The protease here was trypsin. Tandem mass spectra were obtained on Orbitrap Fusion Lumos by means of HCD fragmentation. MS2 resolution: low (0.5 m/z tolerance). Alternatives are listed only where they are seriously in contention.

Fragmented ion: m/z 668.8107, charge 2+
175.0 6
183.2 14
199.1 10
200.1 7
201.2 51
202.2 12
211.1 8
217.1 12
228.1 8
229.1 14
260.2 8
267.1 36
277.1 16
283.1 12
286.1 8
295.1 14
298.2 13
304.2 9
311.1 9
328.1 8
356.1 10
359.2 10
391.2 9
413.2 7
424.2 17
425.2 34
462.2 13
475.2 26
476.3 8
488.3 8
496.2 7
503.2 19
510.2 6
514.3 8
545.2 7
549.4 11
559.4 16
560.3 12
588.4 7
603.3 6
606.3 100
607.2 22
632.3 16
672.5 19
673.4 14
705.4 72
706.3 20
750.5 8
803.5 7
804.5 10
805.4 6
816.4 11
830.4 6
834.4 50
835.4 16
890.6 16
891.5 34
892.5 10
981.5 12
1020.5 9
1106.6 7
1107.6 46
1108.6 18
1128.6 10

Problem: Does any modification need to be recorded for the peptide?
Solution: Yes, the peptide bears cyclisation to pyroglutamate on the N-terminus.

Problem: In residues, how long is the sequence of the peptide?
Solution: The peptide is 12 residues long.

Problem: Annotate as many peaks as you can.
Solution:
* 175.0 = y1
* 286.1 = y2-H2O
* 304.2 = y2
* 328.1 = a3
* 356.1 = b3
* 391.2 = y3
* 462.2 = y4
* 475.2 = a4
* 503.2 = b4
* 549.4 = y5
* 588.4 = y6-H2O
* 606.3 = y6
* 607.2 = y6 isotope
* 632.3 = b5
* 705.4 = y7
* 706.3 = y7 isotope
* 816.4 = y8-H2O
* 834.4 = y8
* 835.4 = y8 isotope
* 981.5 = y9
* 1128.6 = y10

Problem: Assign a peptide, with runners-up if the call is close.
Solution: (pyro)-QPFFEVGSASER - 99%

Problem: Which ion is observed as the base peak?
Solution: m/z 606.3, ion y6, the last 6 residues (GSASER), charge 1+.

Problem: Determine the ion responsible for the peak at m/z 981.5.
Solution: The peak at m/z 981.5 is assigned to y9, which represents the last 9 residues (FEVGSASER), charge 1+.

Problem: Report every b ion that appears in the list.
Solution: b3, b4 and b5.